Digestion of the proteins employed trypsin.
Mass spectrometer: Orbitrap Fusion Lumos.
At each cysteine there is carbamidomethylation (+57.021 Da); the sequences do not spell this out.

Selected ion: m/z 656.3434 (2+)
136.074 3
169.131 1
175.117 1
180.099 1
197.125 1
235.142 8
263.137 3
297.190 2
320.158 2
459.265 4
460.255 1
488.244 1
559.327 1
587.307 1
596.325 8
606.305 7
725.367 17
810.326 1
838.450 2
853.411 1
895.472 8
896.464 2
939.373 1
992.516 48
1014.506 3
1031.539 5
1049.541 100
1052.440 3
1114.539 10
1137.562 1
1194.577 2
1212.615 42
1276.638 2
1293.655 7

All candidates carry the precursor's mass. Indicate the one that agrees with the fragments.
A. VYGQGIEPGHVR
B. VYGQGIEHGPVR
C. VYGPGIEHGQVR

VYGPGIEHGQVR (C). b and y ions that find a matching peak: 7 for A, 7 for B and 13 for C.

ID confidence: 99%
Ion assignments: y10 = 1049.541, y9 = 992.516, y11 = 1212.615, y6 = 725.367, y5 = 596.325, y8 = 895.472, a2 = 235.142, y10-18 = 1031.539, y4 = 459.265, b2 = 263.137, immonium Y = 136.074, y11-18 = 1194.577, y7 = 838.450, b3 = 320.158, b6 = 587.307, y1 = 175.117, b8 = 853.411, y9-17(2+) = 488.244, b11 = 1137.562